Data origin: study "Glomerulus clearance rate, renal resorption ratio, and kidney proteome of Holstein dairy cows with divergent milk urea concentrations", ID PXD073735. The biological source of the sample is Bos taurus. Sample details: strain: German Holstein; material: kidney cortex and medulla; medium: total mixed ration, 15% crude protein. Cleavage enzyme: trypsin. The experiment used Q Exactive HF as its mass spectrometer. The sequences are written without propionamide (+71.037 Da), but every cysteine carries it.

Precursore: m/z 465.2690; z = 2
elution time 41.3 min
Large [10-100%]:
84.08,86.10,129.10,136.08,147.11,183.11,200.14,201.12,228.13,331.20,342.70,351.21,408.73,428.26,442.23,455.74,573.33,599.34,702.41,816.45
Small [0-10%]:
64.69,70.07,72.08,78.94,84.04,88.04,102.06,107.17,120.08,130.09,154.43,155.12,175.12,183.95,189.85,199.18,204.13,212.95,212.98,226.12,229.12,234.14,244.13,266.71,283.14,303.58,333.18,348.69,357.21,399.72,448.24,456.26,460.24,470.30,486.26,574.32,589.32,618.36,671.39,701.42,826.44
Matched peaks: 147.11 is y1 +K | 234.14 is y2 +S | 331.20 is y3 +P | 460.24 is y4 +E | 573.33 is y5 +L | 701.42 is y6 +K | 351.21 is y6²⁺ | 816.45 is y7 +D | 408.73 is y7²⁺ | 229.12 is b2 +LD | 357.21 is b3 +K | 470.30 is b4 +L | 599.34 is b5 +E | 129.10 is y1-H2O | 130.09 is y1-NH3 | 442.23 is y4-H2O | 342.70 is y6-NH3²⁺ | 399.72 is y7-H2O²⁺ | 201.12 is a2 | 456.26 is precursor-H2O²⁺ | 244.13 is internal-DK | 70.07 is Imm-P | 84.04 is Imm-E-H2O | 84.08 is Imm-K-NH3 | 86.10 is Imm-L/I | 88.04 is Imm-D | 102.06 is Imm-E
Leading candidate: LDKLEPSK
Est. probability: 0.99
Modified residues: none | Molecular formula: C41H72N10O14 | Explained intensity: 65% | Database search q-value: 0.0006 | Source protein: ATP synthase F(1) complex subunit alpha, mitochondrial (ATP5F1A, P19483) | Protein positions: 496-503 | Organism: Bos taurus | Specificity: one end was not made by the enzyme